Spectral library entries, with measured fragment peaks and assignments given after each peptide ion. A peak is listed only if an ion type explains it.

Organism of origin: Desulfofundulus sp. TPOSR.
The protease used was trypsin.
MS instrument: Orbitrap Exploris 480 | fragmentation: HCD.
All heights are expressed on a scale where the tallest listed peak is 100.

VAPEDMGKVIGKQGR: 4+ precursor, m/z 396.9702
102.056 (4) <Imm-E>
104.053 (11) <Imm-M>
143.118 (55) <a2+>
158.093 (4) <y1-NH3+>
171.113 (30) <b2+>
175.119 (22) <y1+>
232.142 (18) <y2+>
329.705 (10) <y6++>
342.131 (19) <internal PED>
343.177 (5) <y3-NH3+>
354.445 (28) <y13++++>
354.696 (14) <y13++++ isotope>
358.544 (6) <y10+++>
360.201 (21) <y3+>
379.239 (8) <y7++>
471.801 (20) <y9++>
472.251 (73) <y13+++>
488.295 (10) <y4+>
528.293 (5) <y5-NH3+>
530.195 (7) <internal PEDMG>
537.321 (23) <y10++>
545.321 (100) <y5+>
594.831 (39) <y11++>
650.352 (14) <y12-H2O++>
650.848 (15) <y12-H2O++ isotope>
658.289 (7) <internal PEDMGK>
658.404 (45) <y6+>
659.350 (47) <y12++>
707.875 (4) <y13++>
942.589 (7) <y9+>
Probability correct: 99%

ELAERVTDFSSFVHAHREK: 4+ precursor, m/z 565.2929
102.056 (15) <a1+>
110.072 (20) <Imm-H>
120.081 (91) <Imm-F>
129.103 (100) <y1-H2O+>
130.087 (14) <y1-NH3+>
147.114 (16) <y1+>
215.140 (31) <a2+>
225.124 (10) <b2-H2O+>
243.136 (8) <b2+>
258.145 (9) <y2-H2O+>
389.212 (17) <y6++>
391.213 (12) <b7-H2O++>
512.276 (17) <y8++>
555.799 (32) <y9++>
569.320 (13) <y4+>
581.311 (18) <b5-H2O+>
599.316 (50) <b5+>
640.357 (30) <y5+>
649.001 (21) <y16+++>
672.683 (82) <y17+++>
672.849 (22) <y11++>
680.381 (12) <b6-H2O+>
730.363 (26) <y12++>
777.417 (28) <y6+>
780.885 (11) <y13++>
896.457 (24) <b8-H2O+>
Probability correct: 99%

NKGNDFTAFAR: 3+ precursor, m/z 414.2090
112.088 (2) <Imm-R-NH3>
120.081 (100) <Imm-F>
145.098 (5) <internal TA-CO>
158.092 (5) <y1-NH3+>
173.093 (4) <internal TA>
175.120 (20) <y1+>
191.118 (6) <internal AF-CO>
219.114 (5) <internal AF>
226.120 (7) <b2-NH3+>
229.130 (7) <y2-NH3+>
232.635 (2) <y4++>
243.146 (4) <b2+>
246.158 (13) <y2+>
265.124 (4) <b5++>
287.098 (2) <internal GND>
300.172 (1) <b3+>
320.162 (1) <internal FTA>
376.199 (5) <y3-NH3+>
380.175 (2) <b7-H2O++>
393.227 (40) <y3+>
397.187 (3) <b4-NH3+>
408.205 (3) <parent-H2O+++>
447.236 (2) <y4-NH3+>
464.263 (61) <y4+>
511.226 (1) <b5-H2O+>
512.211 (7) <b5-NH3+>
529.238 (47) <b5+>
547.304 (4) <y5-H2O+>
554.778 (3) <y10-H2O++>
565.311 (56) <y5+>
659.283 (4) <b6-NH3+>
676.305 (6) <b6+>
694.367 (3) <y6-H2O+>
712.384 (2) <y6+>
759.341 (3) <b7-H2O+>
777.358 (2) <b7+>
809.396 (3) <y7-H2O+>
Probability correct: 98%

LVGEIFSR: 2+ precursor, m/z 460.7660
102.056 (1) <Imm-E>
120.081 (20) <Imm-F>
158.093 (1) <y1-NH3+>
175.120 (5) <y1+>
185.165 (47) <a2+>
187.072 (1) <internal GE>
213.161 (11) <b2+>
245.126 (1) <y2-NH3+>
262.153 (1) <y2+>
270.184 (2) <b3+>
286.143 (1) <internal VGE>
300.157 (2) <internal GEI>
392.193 (3) <y3-NH3+>
399.224 (2) <b4+>
409.220 (7) <y3+>
522.305 (12) <y4+>
651.347 (4) <y5+>
690.354 (2) <y6-H2O+>
691.349 (2) <y6-NH3+>
708.370 (100) <y6+>
807.438 (16) <y7+>
Probability correct: 99%